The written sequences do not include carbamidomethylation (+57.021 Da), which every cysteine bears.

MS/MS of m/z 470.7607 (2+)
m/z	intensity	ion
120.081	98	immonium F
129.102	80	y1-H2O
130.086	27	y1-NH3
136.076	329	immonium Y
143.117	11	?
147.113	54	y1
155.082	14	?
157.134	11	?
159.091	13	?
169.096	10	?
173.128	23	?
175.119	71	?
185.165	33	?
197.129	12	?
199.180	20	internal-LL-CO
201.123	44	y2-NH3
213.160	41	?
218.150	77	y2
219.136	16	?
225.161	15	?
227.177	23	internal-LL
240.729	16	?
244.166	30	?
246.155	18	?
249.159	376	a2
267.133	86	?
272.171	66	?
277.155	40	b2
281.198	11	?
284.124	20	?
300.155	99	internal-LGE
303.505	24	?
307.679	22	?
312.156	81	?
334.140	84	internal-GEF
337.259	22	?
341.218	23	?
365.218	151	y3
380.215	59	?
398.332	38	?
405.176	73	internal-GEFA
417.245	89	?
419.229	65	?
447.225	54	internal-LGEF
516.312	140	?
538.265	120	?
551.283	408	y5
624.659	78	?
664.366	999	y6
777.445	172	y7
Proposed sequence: YLLGEFAK [high]
Mods: none
Precursor mass error: +0.3 ppm
Intensity explained: 71%
Cleavages seen: 6 of 7
Precursor neutral mass: 939.507 Da

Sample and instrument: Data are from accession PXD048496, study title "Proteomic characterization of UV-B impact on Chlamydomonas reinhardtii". Sample species: Chlamydomonas reinhardtii. The study examines how UV-B exposure changes the proteome of the green alga Chlamydomonas reinhardtii, with attention to photoprotection and light-harvesting complex proteins. Cells were exposed to UV-B or kept under a UV-B-blocking filter, both under dim white light, for 16 h, in three biological replicates each. Experimental condition: material: cells, membrane-enriched pellet; treatment: control (UV-B blocked); time: 16 h; medium: High Salt Medium. Proteolytic enzyme: trypsin. What were the spectra measured on? Q Exactive HF.